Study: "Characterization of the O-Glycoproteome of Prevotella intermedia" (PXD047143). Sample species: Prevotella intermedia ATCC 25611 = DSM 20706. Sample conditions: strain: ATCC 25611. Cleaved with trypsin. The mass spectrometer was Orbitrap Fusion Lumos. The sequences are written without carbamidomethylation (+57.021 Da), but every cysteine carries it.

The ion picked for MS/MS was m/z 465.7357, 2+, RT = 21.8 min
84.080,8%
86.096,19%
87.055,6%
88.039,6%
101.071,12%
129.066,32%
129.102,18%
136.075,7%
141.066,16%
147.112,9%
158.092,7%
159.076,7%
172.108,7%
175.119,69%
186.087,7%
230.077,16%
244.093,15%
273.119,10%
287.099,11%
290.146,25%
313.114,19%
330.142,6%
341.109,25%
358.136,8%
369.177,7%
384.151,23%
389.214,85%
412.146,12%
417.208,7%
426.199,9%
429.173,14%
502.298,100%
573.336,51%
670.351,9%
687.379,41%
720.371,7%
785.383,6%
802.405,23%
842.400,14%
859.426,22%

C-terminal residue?
The residue is arginine (R).

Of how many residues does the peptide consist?
The peptide is 9 residues long.

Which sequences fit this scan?
AGDNALVDR
Confidence: 0.99

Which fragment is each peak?
immonium L/I = 86.096, immonium N = 87.055, immonium D = 88.039, a2 = 101.071, b2 = 129.066, y1-NH3 = 158.092, y1 = 175.119, internal-NA = 186.087, internal-DN = 230.077, b3 = 244.093, y2-NH3 = 273.119, internal-GDN = 287.099, y2 = 290.146, a4 = 330.142, b4-NH3 = 341.109, b4 = 358.136, y3 = 389.214, b5-NH3 = 412.146, b5 = 429.173, y4 = 502.298, y5 = 573.336, y6-NH3 = 670.351, y6 = 687.379, y7-NH3 = 785.383, y7 = 802.405, y8-NH3 = 842.400, y8 = 859.426

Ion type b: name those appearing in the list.
b2, b3, b4 and b5.

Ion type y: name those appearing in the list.
y1, y2, y3, y4, y5, y6, y7 and y8.

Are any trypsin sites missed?
Zero.